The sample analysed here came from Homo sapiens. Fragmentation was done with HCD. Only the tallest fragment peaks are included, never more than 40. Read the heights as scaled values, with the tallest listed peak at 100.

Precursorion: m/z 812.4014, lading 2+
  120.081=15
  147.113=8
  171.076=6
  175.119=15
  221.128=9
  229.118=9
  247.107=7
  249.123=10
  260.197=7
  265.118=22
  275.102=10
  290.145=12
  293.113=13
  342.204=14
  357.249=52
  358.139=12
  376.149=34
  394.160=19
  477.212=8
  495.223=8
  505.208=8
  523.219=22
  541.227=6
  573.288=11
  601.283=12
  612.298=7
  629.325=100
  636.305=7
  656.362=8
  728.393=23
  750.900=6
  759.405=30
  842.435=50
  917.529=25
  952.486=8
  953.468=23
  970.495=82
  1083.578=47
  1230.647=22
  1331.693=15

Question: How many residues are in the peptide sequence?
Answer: Peptide length = 13 residues.

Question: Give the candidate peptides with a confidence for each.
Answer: EYTFIQNVPLEDR
Probability: 99%
Other contenders: none

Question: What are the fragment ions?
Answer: y1+ = 175.12, y2+ = 290.15, y5+ = 629.33, y6+ = 728.39, y7+ = 842.44, y8+ = 970.50, y9+ = 1083.58, y10+ = 1230.65, y11+ = 1331.69, b2+ = 293.11, b3+ = 394.16, b4+ = 541.23, y5-NH3+ = 612.30, y8-H2O+ = 952.49, y8-NH3+ = 953.47, b2-H2O+ = 275.10, b3-H2O+ = 376.15, b4-H2O+ = 523.22, b5-H2O+ = 636.31, a2+ = 265.12, internal TF-CO = 221.13, internal TF = 249.12, immonium F = 120.08

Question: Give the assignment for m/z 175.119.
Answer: The signal at m/z 175.119 is annotated y1+: the last residue (R), charge 1+.

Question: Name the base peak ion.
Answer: At m/z 629.325: y5+, corresponding to the last 5 residues (PLEDR), charge 1+.

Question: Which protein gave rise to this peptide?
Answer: Heterogeneous nuclear ribonucleoprotein U (HNRNPU, Q00839), residues 472 to 484.

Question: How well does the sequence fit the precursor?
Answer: Expected m/z 812.4043; deviation -3.6 ppm.